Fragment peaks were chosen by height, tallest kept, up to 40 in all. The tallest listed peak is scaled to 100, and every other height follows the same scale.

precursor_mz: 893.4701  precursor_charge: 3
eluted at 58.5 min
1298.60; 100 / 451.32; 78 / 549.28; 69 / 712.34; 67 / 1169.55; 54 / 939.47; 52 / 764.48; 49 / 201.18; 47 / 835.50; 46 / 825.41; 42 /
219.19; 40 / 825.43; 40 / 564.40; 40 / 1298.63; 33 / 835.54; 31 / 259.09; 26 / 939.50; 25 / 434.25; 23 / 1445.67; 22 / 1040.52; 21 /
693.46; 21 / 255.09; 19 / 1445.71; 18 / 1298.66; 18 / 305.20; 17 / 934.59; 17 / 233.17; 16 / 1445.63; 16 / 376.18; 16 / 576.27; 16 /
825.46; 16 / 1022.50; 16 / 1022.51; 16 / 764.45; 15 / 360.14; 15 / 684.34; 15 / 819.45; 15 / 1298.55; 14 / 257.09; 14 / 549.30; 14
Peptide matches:
- [iTRAQ8plex]-EN[Deamidated]YLNTEEFIDAVAAELK[iTRAQ8plex] (99%)
Modifications: an iTRAQ 8-plex tag on the N-terminus, deamidation on N2 and an iTRAQ 8-plex tag on K18; Molecular formula: C106[13C]14H188N26[15N]2O40; Theoretical neutral mass: 2677.3948 Da; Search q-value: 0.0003; Protein: Isocitrate dehydrogenase [NADP] (Ahy_A07g032256, A0A444YCA5); Protein positions: 389-406; Organism: Arachis hypogaea; Stretches of unproven order: I10-A12, A15-E16
Peak identities:
1298.60; 100 [b8] / 451.32; 78 [y1] / 549.28; 69 [b2] / 712.34; 67 [b3] / 1169.55; 54 [b7] / 939.47; 52 [b5] / 764.48; 49 [y4] / 201.18; 47 [?] / 835.50; 46 [y5] / 825.41; 42 [?] /
219.19; 40 [?] / 825.43; 40 [b4] / 564.40; 40 [y2] / 1298.63; 33 [?] / 835.54; 31 [?] / 259.09; 26 [internal EE] / 939.50; 25 [?] / 434.25; 23 [b1] / 1445.67; 22 [b9] / 1040.52; 21 [b6] /
693.46; 21 [?] / 255.09; 19 [?] / 1445.71; 18 [?] / 1298.66; 18 [?] / 305.20; 17 [?] / 934.59; 17 [y6] / 233.17; 16 [?] / 1445.63; 16 [?] / 376.18; 16 [internal FID] / 576.27; 16 [?] /
825.46; 16 [?] / 1022.50; 16 [?] / 1022.51; 16 [b6-H2O] / 764.45; 15 [?] / 360.14; 15 [?] / 684.34; 15 [a3] / 819.45; 15 [?] / 1298.55; 14 [?] / 257.09; 14 [?] / 549.30; 14 [?]

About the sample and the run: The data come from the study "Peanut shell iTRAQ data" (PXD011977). organism=Arachis hypogaea. Experimental condition: run type: fraction series; material: shell; extract: high-pH reversed-phase peptide fraction; itraq channels: mixed treatment conditions. Protease for the digest: trypsin. Acquired on TripleTOF 5600.